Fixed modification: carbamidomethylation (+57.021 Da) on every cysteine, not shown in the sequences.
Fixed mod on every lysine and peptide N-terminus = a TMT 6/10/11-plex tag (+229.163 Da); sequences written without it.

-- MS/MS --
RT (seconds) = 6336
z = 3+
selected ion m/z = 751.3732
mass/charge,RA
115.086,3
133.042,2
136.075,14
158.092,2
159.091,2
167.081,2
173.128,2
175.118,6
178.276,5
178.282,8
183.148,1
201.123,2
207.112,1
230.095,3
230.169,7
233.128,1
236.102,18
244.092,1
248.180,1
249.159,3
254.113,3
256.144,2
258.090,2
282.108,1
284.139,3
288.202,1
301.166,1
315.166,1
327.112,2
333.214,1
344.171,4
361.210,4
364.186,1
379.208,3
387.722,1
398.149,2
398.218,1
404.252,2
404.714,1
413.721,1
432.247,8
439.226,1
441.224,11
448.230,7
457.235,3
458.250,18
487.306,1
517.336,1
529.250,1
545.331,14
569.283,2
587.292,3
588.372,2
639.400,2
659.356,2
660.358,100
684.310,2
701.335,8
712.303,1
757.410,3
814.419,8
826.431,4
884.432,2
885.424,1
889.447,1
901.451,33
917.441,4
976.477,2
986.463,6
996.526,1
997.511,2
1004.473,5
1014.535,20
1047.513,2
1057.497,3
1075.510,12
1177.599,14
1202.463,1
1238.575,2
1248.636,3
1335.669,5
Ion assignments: y_1 = 175.118, y_3 = 458.250, y_4 = 587.292, y_5 = 701.335, y_6 = 814.419, y_7 = 901.451, y_8 = 1014.535, y_9 = 1177.599, y_10 = 1248.636, y_11 = 1335.669, b_1 = 361.210, b_2 = 432.247, b_3 = 545.331, b_4 = 660.358, b_5 = 757.410, b_6 = 917.441, b_7 = 1004.473, b_8 = 1075.510, b_9 = 1238.575, y_1-NH3 = 158.092, y_2-NH3 = 344.171, y_3-NH3 = 441.224, y_4-H2O = 569.283, y_5-NH3 = 684.310, y_7-NH3 = 884.432, y_8-H2O = 996.526, y_8-NH3 = 997.511, b_7-H2O = 986.463, b_8-H2O = 1057.497, a_1 = 333.214, a_2 = 404.252, a_3 = 517.336, a_6 = 889.447, a_7 = 976.477, a_8 = 1047.513, internal IS-CO = 173.128, internal IS = 201.123, internal PC-CO = 230.095, internal NE = 244.092, internal PW-CO = 256.144, internal PC = 258.090, internal PW = 284.139, internal SLN = 315.166, internal YIS = 364.186, immonium C(cam) = 133.042, immonium Y = 136.075, immonium W = 159.091, whole tag = 230.169
Suggested sequence: MALDPCSAYISLNEPWR
How sure: confident, 99%
PTMs: only the fixed ones
Explained intensity: 80%
Bonds covered: 15 of 16
Precursor neutral mass: 2251.098 Da
Cleavage: one end was not made by the enzyme

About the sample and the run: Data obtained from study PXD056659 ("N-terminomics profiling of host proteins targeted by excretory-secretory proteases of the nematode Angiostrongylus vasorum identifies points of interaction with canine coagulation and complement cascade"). Species listed for the study: Canis lupus familiaris and Angiostrongylus vasorum. The sample: material: serum; health: healthy; tmt channels: Angiostrongylus vasorum ESP-treated and PBS control, 5 dogs each; extract: post-polymer N-terminal peptides (TAILS). Proteins were proteolysed with trypsin. How were the spectra acquired? On Orbitrap Fusion Lumos, using HCD.